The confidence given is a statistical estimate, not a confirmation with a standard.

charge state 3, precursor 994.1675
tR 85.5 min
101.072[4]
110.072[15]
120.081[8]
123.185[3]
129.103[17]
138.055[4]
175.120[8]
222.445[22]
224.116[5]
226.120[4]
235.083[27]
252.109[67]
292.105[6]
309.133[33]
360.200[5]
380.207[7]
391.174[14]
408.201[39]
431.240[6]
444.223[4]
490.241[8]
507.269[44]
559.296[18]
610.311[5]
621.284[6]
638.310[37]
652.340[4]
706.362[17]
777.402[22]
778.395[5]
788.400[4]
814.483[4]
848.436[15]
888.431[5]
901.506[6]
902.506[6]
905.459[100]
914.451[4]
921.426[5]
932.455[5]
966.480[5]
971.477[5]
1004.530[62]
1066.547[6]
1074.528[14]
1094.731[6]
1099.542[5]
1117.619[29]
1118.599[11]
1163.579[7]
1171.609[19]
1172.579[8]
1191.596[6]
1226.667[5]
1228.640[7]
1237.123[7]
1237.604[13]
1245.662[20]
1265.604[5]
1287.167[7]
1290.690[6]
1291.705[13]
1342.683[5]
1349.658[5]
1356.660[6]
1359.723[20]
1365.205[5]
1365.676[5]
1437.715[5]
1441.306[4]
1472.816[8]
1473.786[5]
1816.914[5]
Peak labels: 175.120 = y1 | 360.200 = y3 | 431.240 = y4 | 559.296 = y6 | 706.362 = y7 | 777.402 = y8 | 848.436 = y9 | 905.459 = y10 | 1004.530 = y11 | 1117.619 = y12 | 1245.662 = y13 | 1359.723 = y14 | 1472.816 = y15 | 1816.914 = y18 | 1171.609 = y23++ | 1237.123 = y24++ | 252.109 = b2 | 309.133 = b3 | 408.201 = b4 | 507.269 = b5 | 638.310 = b6 | 921.426 = b9 | 1163.579 = b11 | 1066.547 = b20++ | 888.431 = y10-NH3 | 1228.640 = y13-NH3 | 1342.683 = y14-NH3 | 235.083 = b2-NH3 | 292.105 = b3-NH3 | 391.174 = b4-NH3 | 490.241 = b5-NH3 | 621.284 = b6-NH3 | 224.116 = a2 | 380.207 = a4 | 610.311 = a6 | 101.072 = immonium Q | 110.072 = immonium H | 120.081 = immonium F
Possible peptides:
- NHGVVMPDANKENTLNQLVGAAFGAAGQR via the M+1 peak, very likely, 90%
Modified residues: none
Chemical formula: C126H203N41O41S
Theoretical neutral mass: 2978.4781 Da
Explained intensity: 76%
Backbone bonds with an ion: 20 of 28
Source protein: Methylmalonate-semialdehyde/malonate-semialdehyde dehydrogenase [acylating], mitochondrial (ALDH6A1, Q02252)
Location: 288-316
Protein's organism: Homo sapiens
Precursor neutral mass: 2979.481 Da (M+1 peak)
Order not shown by the fragments: N1-H2, P7-A9, N10-K11, E12-T14, G24-A25, G27-Q28

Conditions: In terms of species, the sample is from Homo sapiens. Experimental condition: material: liver tissue; method: LC-MS/MS, Q Exactive HF. Cleavage enzyme: trypsin. Fragmentation by HCD.